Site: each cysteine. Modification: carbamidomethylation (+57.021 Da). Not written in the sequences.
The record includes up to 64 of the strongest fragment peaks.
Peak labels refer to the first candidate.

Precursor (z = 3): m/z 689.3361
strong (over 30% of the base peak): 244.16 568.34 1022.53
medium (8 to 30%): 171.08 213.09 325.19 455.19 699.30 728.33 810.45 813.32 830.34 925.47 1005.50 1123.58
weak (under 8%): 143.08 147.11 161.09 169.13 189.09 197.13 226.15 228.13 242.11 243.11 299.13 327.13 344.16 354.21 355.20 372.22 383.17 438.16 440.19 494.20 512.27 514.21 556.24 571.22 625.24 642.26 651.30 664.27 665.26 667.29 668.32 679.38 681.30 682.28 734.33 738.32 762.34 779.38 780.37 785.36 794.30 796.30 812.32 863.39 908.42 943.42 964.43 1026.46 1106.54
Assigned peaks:
m/z 147.11: y1
m/z 161.09: a2
m/z 169.13: int. PV-CO
m/z 171.08: b2-H2O
m/z 189.09: b2
m/z 197.13: int. PV
m/z 213.09: int. PD
m/z 226.15: y2-H2O
m/z 228.13: int. VQ
m/z 242.11: b3-H2O
m/z 243.11: int. NQ
m/z 244.16: y2
m/z 299.13: b4-H2O
m/z 325.19: int. QPV
m/z 327.13: int. PDN
m/z 354.21: y3-H2O
m/z 355.20: y3-NH3
m/z 372.22: y3
m/z 383.17: int. PNGN
m/z 455.19: int. PDNQ
m/z 514.21: int. PNGNM
m/z 568.34: y5
m/z 679.38: y6-NH3
m/z 681.30: b8-H2O
m/z 682.28: b8-NH3
m/z 699.30: b8
m/z 810.45: y7
m/z 812.32: b9-H2O
m/z 813.32: b9-NH3
m/z 830.34: b9
m/z 925.47: y8
m/z 943.42: b10
m/z 1005.50: y9-NH3
m/z 1022.53: y9
m/z 1026.46: b11-H2O
m/z 1106.54: y10-NH3
m/z 1123.58: y10
Call: STAGPNGNMITPDNQPVQPK (prob. 99%)
PTMs: none; Formula: C86H140N26O31S; Theoretical neutral mass: 2064.9899 Da; Mass error: -1.6 ppm; Taxon: Sordaria macrospora; Residues whose order the peaks leave open: S1-T2, A3-N8, N14-Q15, P16-V17

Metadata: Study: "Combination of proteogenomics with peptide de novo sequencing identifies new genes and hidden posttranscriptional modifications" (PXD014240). The sample is from Sordaria macrospora. Sample details: strain: R19027 (wild type); genotype: wild type; genome: PRJNA391581; material: mycelium; time: 7 days; medium: BMM liquid medium; method: trypsin digestion, pH 8. Protease for the digest: trypsin.